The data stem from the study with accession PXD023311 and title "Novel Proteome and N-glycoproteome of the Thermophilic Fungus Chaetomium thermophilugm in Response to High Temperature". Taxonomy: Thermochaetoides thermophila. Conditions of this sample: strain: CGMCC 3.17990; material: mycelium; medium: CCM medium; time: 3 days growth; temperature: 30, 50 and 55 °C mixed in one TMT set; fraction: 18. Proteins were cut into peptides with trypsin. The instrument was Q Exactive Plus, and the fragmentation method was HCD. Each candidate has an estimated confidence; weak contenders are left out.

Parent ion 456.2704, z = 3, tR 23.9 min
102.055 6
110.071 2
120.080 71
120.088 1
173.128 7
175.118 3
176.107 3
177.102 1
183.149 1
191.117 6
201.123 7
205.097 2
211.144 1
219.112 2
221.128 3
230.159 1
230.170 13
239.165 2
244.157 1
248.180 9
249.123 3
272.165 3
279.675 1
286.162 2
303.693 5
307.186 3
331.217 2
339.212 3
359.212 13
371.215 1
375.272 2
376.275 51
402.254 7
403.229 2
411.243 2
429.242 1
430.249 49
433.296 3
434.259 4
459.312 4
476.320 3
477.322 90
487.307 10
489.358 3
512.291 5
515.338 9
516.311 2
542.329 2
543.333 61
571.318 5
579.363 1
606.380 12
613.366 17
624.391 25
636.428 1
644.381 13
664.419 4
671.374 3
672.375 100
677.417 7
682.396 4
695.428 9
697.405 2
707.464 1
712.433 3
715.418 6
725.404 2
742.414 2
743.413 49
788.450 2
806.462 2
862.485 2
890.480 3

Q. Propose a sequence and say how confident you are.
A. [+229.1629]-EALEAFTK[+229.1629] (high, 99%)

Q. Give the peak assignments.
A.
* 672.375 = b4
* 477.322 = y2
* 120.080 = Imm-F
* 543.333 = b3
* 376.275 = y1
* 743.413 = b5
* 430.249 = b2
* 624.391 = y3
* 644.381 = a4
* 359.212 = b1
* 230.170 = intact tag
* 606.380 = y3-H2O
* 695.428 = y4
* 515.338 = a3
* 402.254 = a2
* 677.417 = y4-H2O
* 715.418 = a5
* 191.117 = AF-CO internal
* 102.055 = Imm-E
* 303.693 = y3-H2O++
* 459.312 = y2-H2O
* 221.128 = FT-CO internal
* 339.212 = y4-H2O++
* 890.480 = b6
* 249.123 = FT internal
* 725.404 = b5-H2O
* 239.165 = y2++
* 331.217 = a1
* 806.462 = y5-H2O
* 862.485 = a6
* 219.112 = AF internal
* 230.159 = y2-H2O++

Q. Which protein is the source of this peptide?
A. Ysc84 actin-binding domain-containing protein (CTHT_0020290, G0S3A4, Chaetomium thermophilum), residues 264 to 271.

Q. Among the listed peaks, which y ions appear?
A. y1, y2, y3 and y4.